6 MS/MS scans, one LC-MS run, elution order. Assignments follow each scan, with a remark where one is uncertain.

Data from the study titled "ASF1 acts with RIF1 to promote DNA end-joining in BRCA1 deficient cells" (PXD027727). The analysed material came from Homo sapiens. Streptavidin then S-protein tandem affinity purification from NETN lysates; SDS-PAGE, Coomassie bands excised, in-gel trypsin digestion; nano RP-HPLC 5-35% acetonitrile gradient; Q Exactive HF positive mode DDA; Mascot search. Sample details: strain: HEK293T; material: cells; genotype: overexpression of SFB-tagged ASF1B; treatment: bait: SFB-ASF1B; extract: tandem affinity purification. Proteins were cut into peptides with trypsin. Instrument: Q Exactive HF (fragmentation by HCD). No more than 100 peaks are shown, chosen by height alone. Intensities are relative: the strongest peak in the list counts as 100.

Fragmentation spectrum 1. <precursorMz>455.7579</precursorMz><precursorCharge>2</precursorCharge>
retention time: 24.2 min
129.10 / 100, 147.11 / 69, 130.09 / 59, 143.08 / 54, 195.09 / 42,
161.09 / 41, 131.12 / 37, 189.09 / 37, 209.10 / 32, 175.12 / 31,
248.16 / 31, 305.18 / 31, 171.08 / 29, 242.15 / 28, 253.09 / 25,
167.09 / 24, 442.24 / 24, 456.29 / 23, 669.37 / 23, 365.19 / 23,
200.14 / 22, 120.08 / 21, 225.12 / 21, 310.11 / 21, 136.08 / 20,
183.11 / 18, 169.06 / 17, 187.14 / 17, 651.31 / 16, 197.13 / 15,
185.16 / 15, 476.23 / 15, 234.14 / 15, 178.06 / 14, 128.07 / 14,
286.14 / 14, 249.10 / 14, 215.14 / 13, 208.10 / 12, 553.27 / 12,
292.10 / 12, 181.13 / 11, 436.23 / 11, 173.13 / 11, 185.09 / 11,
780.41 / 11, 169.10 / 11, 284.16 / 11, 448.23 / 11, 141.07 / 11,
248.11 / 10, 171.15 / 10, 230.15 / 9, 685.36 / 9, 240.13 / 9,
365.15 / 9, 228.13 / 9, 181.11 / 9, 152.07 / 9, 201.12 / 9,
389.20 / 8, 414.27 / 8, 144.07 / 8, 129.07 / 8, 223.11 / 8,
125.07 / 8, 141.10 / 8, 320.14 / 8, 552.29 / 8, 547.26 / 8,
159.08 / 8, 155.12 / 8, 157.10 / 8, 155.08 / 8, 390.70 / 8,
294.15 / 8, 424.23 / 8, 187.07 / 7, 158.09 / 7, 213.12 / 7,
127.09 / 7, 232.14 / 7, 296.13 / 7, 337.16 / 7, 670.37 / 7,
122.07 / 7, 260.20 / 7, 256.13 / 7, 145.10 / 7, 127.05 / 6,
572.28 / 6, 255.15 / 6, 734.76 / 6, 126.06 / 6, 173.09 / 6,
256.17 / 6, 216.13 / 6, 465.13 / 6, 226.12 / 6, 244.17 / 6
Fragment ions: 129.07 b2, 129.10 y1-H2O, 130.09 y1-NH3, 136.08 Imm-Y, 147.11 y1, 242.15 b3, 260.20 y2, 669.37 y5, 670.37 y5 M+1
Assignment: GAIM[Oxidation]VYIK
Match probability: 0.30
Competing matches: anything else [0.70]

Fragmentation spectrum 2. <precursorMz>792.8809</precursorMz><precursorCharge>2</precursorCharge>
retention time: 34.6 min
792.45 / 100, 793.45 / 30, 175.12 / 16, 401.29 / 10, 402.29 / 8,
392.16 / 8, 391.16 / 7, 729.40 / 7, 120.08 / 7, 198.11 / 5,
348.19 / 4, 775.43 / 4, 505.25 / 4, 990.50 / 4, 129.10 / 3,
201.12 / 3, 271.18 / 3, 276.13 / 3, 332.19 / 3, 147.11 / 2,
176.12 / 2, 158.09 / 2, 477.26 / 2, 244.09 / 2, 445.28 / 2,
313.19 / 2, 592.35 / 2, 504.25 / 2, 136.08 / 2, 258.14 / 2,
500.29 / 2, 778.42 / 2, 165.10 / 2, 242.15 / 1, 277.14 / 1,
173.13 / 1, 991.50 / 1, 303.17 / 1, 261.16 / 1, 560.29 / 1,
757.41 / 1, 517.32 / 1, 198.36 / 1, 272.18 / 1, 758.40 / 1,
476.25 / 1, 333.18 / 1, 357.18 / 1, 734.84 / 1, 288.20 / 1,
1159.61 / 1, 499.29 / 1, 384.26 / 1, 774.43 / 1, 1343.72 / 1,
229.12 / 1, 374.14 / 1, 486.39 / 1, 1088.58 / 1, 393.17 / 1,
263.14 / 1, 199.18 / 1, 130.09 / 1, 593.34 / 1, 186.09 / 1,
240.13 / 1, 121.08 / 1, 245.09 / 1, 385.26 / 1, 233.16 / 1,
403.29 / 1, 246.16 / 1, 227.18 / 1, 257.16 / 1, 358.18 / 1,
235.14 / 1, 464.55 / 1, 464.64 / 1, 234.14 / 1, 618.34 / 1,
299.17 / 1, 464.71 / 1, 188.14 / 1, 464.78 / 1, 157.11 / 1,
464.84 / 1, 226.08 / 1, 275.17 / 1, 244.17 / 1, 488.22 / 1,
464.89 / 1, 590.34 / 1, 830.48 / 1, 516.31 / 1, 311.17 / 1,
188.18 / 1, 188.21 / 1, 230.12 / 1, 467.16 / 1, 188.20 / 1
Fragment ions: -
Assignment: not identified

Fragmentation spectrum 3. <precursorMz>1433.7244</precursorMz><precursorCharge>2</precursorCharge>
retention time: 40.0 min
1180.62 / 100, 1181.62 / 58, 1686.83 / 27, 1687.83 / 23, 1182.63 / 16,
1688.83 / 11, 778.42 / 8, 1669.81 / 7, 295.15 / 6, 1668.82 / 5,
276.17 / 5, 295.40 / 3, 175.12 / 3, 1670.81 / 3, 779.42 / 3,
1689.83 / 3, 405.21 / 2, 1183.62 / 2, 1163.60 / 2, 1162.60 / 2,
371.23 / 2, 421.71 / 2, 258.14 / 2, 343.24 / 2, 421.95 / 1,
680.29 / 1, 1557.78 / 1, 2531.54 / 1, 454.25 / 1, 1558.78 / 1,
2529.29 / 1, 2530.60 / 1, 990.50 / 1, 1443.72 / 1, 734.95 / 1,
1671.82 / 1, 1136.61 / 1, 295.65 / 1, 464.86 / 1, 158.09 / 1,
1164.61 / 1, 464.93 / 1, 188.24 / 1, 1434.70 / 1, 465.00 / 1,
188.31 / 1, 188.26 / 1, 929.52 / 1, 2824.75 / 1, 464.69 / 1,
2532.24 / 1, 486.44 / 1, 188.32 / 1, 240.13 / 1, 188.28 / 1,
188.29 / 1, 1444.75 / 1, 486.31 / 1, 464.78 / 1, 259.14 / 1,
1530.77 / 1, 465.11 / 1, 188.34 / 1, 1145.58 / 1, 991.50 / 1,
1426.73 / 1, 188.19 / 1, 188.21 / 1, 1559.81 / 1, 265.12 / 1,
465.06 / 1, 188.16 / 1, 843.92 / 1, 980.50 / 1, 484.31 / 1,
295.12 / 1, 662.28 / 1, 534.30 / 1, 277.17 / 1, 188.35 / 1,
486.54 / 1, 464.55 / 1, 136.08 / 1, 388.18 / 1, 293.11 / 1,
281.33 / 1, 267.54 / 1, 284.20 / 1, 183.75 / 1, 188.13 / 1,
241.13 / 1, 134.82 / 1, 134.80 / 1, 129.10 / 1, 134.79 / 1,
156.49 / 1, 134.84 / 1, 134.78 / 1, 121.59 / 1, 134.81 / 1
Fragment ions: -
Assignment: unknown

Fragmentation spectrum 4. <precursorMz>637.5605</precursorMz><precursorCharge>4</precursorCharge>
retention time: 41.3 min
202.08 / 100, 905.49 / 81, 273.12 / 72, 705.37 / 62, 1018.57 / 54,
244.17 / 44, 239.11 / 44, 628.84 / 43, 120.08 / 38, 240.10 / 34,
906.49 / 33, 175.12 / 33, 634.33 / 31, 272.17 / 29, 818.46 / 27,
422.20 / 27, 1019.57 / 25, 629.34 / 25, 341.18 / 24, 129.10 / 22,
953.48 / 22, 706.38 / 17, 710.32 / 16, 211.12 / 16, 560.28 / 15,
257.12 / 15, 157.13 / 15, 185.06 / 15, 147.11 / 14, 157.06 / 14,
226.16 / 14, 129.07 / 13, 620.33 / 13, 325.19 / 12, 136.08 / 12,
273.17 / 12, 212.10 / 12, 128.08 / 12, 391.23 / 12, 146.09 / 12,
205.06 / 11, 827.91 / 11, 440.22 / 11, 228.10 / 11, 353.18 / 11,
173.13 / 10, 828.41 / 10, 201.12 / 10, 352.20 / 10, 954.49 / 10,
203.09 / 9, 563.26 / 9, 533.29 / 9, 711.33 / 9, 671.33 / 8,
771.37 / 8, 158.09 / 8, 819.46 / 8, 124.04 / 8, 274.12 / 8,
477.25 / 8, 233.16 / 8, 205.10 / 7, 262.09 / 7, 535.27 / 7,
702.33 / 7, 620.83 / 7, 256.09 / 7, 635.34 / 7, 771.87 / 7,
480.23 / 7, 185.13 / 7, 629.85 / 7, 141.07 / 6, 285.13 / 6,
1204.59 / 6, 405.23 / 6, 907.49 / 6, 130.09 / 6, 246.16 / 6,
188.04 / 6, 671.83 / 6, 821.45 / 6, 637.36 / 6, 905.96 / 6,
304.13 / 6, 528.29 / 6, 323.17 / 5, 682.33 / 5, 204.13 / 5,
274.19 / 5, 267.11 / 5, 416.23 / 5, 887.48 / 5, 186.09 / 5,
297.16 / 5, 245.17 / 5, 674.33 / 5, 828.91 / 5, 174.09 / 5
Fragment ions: 120.08 Imm-F, 129.10 y1-H2O, 130.09 y1-NH3, 147.11 y1, 174.09 a2, 185.06 b2-NH3, 202.08 b2, 203.09 b2 M+1, 226.16 y2-H2O, 244.17 y2, 245.17 y2 M+1, 256.09 b3-NH3, 262.09 GM[Oxidation]G internal, 273.12 b3, 274.12 b3 M+1, 297.16 PAQ internal, 304.13 M[Oxidation]GV internal, 391.23 y3, 477.25 y8++, 528.29 y4, 563.26 PAQEH internal, 671.33 y12++, 671.83 y12++ M+1, 710.32 PAQEHF internal, 711.33 PAQEHF internal M+1, 771.37 y14++, 771.87 y14++ M+1, 827.91 y15++, 828.41 y15++ M+1, 828.91 y15++ M+2, 905.96 y17++, 953.48 y8, 954.49 y8 M+1, 1204.59 y11
Assignment: SNAIFGM[Oxidation]GVLAEHGGHPAQEHFPK
Match probability: 0.99
Calculated monoisotopic mass: 2546.2125 Da
Precursor error: +0.2 ppm
Bonds covered: 12 of 23
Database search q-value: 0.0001
Source protein: Importin-4 (IPO4, Q8TEX9)
Probably co-isolated: QQISLATQMVR/2 at m/z 637.85, with 175.12 y1, 257.12 b2, 274.19 y2, 405.23 y3, 533.29 y4, 634.33 y5, 705.37 y6, 818.46 y7, 905.49 y8, 1018.57 y9

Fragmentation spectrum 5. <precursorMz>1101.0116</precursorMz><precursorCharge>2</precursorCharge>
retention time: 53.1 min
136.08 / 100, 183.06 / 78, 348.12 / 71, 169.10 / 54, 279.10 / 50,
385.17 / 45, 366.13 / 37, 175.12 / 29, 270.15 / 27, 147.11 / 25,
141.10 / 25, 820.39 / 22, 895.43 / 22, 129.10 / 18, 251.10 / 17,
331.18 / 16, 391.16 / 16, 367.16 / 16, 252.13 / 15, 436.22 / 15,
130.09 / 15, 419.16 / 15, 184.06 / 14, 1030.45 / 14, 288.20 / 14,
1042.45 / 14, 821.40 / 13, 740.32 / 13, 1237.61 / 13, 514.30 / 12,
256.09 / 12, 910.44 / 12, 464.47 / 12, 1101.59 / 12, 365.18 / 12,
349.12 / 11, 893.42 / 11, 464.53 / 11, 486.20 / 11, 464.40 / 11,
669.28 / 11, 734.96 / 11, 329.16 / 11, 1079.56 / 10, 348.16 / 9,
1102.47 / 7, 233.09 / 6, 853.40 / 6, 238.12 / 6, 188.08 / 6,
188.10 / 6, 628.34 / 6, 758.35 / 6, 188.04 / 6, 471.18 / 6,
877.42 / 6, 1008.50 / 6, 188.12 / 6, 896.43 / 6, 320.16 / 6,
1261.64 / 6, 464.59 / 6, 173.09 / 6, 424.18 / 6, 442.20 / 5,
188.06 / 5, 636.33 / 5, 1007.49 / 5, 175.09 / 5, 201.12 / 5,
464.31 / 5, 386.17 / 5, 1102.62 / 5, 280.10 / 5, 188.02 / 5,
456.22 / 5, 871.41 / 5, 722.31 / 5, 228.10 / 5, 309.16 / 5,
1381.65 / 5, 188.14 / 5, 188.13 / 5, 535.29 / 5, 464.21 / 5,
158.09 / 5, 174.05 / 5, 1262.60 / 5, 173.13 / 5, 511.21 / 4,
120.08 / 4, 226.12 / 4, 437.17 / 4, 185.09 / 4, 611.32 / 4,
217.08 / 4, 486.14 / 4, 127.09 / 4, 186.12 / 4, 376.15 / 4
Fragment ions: -
Assignment: unidentified

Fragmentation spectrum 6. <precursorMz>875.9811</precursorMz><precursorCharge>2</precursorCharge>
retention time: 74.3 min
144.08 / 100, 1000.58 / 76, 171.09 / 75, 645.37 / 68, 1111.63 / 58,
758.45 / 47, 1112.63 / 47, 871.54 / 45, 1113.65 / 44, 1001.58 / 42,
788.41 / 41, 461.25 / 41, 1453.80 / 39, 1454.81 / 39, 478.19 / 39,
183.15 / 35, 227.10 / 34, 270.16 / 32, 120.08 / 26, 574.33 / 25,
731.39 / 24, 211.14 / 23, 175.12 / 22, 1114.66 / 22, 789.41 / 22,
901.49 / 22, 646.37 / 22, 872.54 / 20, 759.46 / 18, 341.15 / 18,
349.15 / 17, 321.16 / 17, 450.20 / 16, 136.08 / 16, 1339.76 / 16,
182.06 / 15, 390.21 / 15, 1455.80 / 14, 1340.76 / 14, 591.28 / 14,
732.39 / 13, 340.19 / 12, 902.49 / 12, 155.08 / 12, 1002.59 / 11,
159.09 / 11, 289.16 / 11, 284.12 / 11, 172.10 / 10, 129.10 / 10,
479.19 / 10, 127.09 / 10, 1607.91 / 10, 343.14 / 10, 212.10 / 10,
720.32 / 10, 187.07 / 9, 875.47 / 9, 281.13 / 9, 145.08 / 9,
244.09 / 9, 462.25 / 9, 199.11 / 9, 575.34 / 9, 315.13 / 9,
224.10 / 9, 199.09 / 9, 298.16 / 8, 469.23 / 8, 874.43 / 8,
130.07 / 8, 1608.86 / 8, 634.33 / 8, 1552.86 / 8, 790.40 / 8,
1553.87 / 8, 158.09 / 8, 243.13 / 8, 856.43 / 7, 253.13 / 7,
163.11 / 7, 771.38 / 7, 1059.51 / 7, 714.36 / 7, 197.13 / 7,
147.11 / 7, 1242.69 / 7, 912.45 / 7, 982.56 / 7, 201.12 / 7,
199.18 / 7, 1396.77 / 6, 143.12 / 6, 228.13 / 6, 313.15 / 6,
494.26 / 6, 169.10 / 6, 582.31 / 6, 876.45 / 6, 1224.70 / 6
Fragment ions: -
Assignment: no peptide assigned